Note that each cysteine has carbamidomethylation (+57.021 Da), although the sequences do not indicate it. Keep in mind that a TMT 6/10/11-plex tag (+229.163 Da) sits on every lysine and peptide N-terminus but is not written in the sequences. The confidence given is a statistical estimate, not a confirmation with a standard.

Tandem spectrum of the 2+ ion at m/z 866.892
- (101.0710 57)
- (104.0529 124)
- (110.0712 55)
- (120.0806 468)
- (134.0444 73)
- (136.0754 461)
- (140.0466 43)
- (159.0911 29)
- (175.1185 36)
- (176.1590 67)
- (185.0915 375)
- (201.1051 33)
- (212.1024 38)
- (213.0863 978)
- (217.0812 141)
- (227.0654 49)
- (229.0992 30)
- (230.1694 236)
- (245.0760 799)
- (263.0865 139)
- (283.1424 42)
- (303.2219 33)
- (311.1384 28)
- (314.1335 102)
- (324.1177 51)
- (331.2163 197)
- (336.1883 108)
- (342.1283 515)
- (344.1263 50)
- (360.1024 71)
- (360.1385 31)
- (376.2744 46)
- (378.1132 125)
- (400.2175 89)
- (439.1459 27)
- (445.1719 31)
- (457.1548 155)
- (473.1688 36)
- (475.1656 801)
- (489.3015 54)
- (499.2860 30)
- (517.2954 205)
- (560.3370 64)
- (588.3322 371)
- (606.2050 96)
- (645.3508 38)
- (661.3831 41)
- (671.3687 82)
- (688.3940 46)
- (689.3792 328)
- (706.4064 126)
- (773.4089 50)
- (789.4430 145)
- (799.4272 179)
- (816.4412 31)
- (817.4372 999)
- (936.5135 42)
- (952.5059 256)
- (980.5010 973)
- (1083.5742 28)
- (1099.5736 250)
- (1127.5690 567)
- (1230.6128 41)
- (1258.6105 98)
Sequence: TWATQYFMPDED
Reliability: 99%
Bond coverage: 11 of 11
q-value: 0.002
Protein match: Uncharacterized protein (NEMVEDRAFT_v1g233699, A7SXL2)
Position in protein: 217-228
Taxon: Nematostella vectensis
Neutral mass: 1731.769 Da
Residues the ladder does not order: none
Peak identities: 101.0710 [imm(Q)], 104.0529 [imm(M)], 120.0806 [imm(F)], 134.0444 [y1], 136.0754 [imm(Y)], 159.0911 [imm(W)], 185.0915 [internal PD-28], 201.1051 [internal MP-28], 213.0863 [internal PD], 229.0992 [internal MP], 230.1694 [cleaved tag], 245.0760 [y2-18], 263.0865 [y2], 283.1424 [internal YF-28], 303.2219 [a1], 311.1384 [internal YF], 324.1177 [internal PDE-18], 331.2163 [b1], 342.1283 [internal PDE], 344.1263 [internal MPD], 360.1024 [y3-18], 378.1132 [y3], 457.1548 [y4-18], 473.1688 [internal MPDE], 475.1656 [y4], 489.3015 [a2], 499.2860 [b2-18], 517.2954 [b2], 560.3370 [a3], 588.3322 [b3], 606.2050 [y5], 661.3831 [a4], 671.3687 [b4-18], 689.3792 [b4], 789.4430 [a5], 799.4272 [b5-18], 817.4372 [b5], 952.5059 [a6], 980.5010 [b6], 1099.5736 [a7], 1127.5690 [b7], 1230.6128 [a8], 1258.6105 [b8]

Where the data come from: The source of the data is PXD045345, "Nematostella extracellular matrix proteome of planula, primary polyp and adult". The sample was prepared from Nematostella vectensis. Conditions of this sample: material: decellularized mesoglea (extracellular matrix). Digestion enzyme: trypsin. Which instrument? Q Exactive.